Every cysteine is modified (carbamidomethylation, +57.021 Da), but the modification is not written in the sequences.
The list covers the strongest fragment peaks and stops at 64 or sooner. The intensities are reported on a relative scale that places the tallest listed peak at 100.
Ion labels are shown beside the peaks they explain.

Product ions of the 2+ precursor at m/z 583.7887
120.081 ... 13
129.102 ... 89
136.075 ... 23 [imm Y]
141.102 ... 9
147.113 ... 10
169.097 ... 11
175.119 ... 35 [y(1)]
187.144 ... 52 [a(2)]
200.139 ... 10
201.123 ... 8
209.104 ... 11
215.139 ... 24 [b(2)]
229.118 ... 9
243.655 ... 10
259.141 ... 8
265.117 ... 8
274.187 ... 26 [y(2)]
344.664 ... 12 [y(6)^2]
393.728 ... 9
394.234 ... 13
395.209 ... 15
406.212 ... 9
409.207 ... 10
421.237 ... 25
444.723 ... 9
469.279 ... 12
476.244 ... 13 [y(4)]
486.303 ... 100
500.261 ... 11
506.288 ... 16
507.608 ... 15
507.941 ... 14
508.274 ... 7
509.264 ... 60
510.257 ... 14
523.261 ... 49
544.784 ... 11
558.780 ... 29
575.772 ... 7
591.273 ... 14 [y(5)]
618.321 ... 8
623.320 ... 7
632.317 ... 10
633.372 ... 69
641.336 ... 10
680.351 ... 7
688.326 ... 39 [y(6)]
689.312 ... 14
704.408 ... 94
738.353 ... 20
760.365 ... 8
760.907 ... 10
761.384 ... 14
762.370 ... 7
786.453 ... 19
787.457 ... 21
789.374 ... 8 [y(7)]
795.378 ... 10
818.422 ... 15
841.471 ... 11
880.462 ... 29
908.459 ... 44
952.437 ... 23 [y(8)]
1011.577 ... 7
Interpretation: TLYTPN(+0.98)SDVR (99%)
Modifications: deamidation on N6
Molecular formula: C50H79N13O19
Error: +1.1 ppm
Share of listed intensity explained: 20%
Backbone bonds with an ion: 7 of 9
Protein match: Complement C3 (LOC127354389, A0A8C4HN87)
Position in protein: 138-147
Neutral mass: 1165.563 Da

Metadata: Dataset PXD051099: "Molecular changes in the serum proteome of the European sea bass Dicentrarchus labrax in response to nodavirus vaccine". Organism(s): Dicentrarchus labrax. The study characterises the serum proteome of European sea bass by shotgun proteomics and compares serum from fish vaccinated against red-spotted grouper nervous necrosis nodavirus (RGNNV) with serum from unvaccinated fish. The sample: material: blood serum. Enzyme used for proteolysis: trypsin. Source instrument: Orbitrap Exploris 480.